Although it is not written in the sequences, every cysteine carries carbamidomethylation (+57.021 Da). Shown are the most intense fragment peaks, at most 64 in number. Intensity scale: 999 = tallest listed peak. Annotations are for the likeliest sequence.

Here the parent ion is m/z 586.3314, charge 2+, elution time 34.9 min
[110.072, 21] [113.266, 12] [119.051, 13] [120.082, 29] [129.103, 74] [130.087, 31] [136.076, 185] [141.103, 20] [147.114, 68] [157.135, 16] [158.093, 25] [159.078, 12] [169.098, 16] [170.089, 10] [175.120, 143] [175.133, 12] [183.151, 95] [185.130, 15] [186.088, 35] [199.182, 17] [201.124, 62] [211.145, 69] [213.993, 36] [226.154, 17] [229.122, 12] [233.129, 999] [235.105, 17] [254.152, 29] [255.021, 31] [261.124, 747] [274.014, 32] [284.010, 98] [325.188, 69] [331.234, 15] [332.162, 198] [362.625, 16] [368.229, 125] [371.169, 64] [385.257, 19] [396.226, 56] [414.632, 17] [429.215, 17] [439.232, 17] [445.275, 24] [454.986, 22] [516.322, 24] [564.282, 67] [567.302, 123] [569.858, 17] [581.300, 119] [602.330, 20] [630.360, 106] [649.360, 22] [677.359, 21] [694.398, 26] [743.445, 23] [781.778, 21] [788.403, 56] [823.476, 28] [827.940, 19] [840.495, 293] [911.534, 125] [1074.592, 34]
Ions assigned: 147.114 (y(1) +K) | 331.234 (y(3) +AI) | 445.275 (y(4) +N) | 630.360 (y(6) +NA) | 743.445 (y(7) +I) | 840.495 (y(8) +P) | 911.534 (y(9) +A) | 1074.592 (y(10) +Y) | 261.124 (b(2) +PY) | 332.162 (b(3) +A) | 429.215 (b(4) +P) | 129.103 (y(1)-18) | 130.087 (y(1)-17) | 823.476 (y(8)-17) | 233.129 (a(2)) | 141.103 (int AP-28) | 157.135 (int AI-28) | 158.093 (int NA-28) | 169.098 (int AP) | 183.151 (int PI-28) | 185.130 (int AI) | 186.088 (int NA) | 211.145 (int PI) | 325.188 (int PIN) | 371.169 (int NANA) | 396.226 (int APIN) | 136.076 (Imm-Y)
Possible peptides:
1) PYAPINANAIK [99%]
Monoisotopic mass: 1170.6397 Da
Precursor error: +7.3 ppm
Bond coverage: 8 of 10
Protein: Metastasis-associated protein MTA2 (MTA2, O94776)
Observed mass: 1170.648 Da
Order taken from the database: N6-A7, A9-I10

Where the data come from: The sample was sourced from Homo sapiens. The proteins had been digested by trypsin. Precursor fragmentation: HCD.